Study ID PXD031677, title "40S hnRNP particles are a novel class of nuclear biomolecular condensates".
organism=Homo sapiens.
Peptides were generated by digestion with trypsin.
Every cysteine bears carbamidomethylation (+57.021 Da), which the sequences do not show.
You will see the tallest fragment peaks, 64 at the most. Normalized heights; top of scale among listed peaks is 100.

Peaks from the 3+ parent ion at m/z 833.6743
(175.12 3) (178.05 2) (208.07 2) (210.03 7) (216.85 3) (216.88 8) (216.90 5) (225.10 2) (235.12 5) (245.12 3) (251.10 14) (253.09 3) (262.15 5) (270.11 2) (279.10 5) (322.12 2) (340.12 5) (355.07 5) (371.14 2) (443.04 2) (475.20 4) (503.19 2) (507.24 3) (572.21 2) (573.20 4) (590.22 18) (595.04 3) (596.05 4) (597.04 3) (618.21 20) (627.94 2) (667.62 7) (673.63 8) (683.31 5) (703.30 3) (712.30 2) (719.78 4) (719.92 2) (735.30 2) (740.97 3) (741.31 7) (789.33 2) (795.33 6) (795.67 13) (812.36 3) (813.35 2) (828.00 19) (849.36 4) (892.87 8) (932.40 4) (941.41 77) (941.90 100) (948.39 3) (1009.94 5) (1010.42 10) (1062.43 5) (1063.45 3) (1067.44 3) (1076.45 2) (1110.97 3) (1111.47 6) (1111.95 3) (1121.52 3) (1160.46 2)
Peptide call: DYSDHPSGGSYRDSYESYGNSR [confident]
Modifications: none
Elemental formula: C104H143N31O42
Monoisotopic mass: 2498.0007 Da
Precursor error: +0.2 ppm
Explained intensity: 73%
Bond coverage: 11 of 21
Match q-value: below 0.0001
Neutral mass: 2498.001 Da
Residues whose order the peaks leave open: D1-Y2, G8-D13, S14-Y15, S17-N20
Peak labels:
- 175.12: y1+
- 225.10: int. DH-CO
- 235.12: int. HP
- 245.12: y2-NH3+
- 251.10: a2+
- 253.09: int. DH
- 262.15: y2+
- 279.10: b2+
- 322.12: int. SDH-H2O
- 340.12: int. SDH
- 503.19: int. YSDH
- 590.22: a5+
- 618.21: b5+
- 683.31: y6+
- 740.97: y20+++
- 741.31: y20+++ M+1
- 795.33: y7-NH3+
- 812.36: y7+
- 828.00: prec-NH3+++
- 849.36: y15++
- 892.87: y16++
- 932.40: y17-H2O++
- 941.41: y17++
- 941.90: y17++ M+1
- 1009.94: y18++
- 1062.43: y9+
- 1067.44: y19++
- 1110.97: y20++
- 1111.47: y20++ M+1
- 1160.46: y10-NH3+